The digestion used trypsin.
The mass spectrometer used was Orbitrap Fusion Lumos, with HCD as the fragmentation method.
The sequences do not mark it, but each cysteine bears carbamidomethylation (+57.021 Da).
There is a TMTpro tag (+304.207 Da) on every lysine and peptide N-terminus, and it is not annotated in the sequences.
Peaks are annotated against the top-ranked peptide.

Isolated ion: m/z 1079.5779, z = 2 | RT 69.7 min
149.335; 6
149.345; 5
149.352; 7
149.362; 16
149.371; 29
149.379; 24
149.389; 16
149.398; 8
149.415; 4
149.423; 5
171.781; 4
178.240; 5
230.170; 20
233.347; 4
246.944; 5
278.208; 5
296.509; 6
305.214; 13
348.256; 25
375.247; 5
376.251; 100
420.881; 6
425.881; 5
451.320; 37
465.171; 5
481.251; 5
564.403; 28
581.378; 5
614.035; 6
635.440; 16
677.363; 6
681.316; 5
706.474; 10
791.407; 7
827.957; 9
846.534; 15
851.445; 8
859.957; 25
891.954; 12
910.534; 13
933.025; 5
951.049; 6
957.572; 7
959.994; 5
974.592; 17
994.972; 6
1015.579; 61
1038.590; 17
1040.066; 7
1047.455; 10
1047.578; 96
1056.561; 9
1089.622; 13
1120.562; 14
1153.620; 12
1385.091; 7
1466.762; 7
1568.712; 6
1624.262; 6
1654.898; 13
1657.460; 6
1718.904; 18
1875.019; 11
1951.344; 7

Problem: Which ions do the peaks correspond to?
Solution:
- y1, 451.320
- y2, 564.403
- y3, 635.440
- y4, 706.474
- y6, 910.534
- y7, 1038.590
- y8, 1153.620
- y14++, 891.954
- b1, 376.251
- b4, 677.363
- b5, 791.407
- b8, 1120.562
- y6-CH4SO, 846.534
- y7-CH4SO, 974.592
- y8-CH4SO, 1089.622
- y14-CH4SO, 1718.904
- y14-CH4SO++, 859.957
- b8-CH4SO, 1056.561
- a1, 348.256
- p-CH4SO++, 1047.578
- tag ion, 305.214

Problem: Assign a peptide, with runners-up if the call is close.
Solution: APGM(+15.99)NTIDQGM(+15.99)AALK
Confidence: very high

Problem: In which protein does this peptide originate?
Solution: YTH domain-containing family protein 2 (YTHDF2, Q9Y5A9), residues 179 to 193.

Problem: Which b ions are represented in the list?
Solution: b1, b4, b5 and b8.